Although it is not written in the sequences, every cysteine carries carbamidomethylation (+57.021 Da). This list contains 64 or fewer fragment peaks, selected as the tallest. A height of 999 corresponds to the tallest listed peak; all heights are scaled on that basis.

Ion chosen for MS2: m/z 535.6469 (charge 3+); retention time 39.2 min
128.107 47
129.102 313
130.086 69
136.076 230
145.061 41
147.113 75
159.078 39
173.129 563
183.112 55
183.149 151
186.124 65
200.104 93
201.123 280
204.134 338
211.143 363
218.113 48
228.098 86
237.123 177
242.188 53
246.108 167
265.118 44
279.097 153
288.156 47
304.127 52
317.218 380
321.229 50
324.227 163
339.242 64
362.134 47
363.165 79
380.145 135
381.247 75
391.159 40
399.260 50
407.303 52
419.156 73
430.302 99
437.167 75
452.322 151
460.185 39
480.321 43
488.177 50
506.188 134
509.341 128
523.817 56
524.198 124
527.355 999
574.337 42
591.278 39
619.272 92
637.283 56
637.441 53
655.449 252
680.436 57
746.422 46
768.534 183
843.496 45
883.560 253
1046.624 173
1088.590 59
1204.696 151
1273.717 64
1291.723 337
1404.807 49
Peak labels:
y1 +K	147.113
y2 +G	204.134
y3 +L	317.218
y4 +L	430.302
y5 +P	527.355
y6 +K	655.449
y7 +L	768.534
y8 +D	883.560
y9 +Y	1046.624
y9²⁺	523.817
y10²⁺ +T	574.337
y11 +G	1204.696
y12 +S	1291.723
y13 +I	1404.807
y14²⁺ +S	746.422
b2 +LS	201.123
y1-H2O	129.102
y1-NH3	130.086
y2-H2O	186.124
y12-H2O	1273.717
b2-H2O	183.112
a2	173.129
int. SG	145.061
int. GT	159.078
int. PL-CO	183.149
int. PL	211.143
int. SGT-H2O	228.098
int. TY-CO	237.123
int. LK	242.188
int. SGT	246.108
int. TY	265.118
int. YD	279.097
int. SIS	288.156
int. PLL	324.227
int. LKP	339.242
int. TYD-H2O	362.134
int. TYD	380.145
int. PLLG	381.247
int. GTYD	437.167
int. LKPL	452.322
Imm-Y	136.076
Putative peptide: LSISGTYDLKPLLGK (99%)
Monoisotopic mass: 1603.9185 Da; Share of listed intensity explained: 83%; Cleavages seen: 14 of 14; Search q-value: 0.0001; Measured neutral mass: 1603.919 Da

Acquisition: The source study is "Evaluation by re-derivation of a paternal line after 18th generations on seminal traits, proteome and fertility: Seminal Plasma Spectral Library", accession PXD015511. The sample is from Oryctolagus cuniculus. Conditions of this sample: strain: paternal line R; material: seminal plasma; extract: 1D SDS-PAGE gel slices, in-gel trypsin digest. Peptides were generated by digestion with trypsin. MS used: TripleTOF 5600.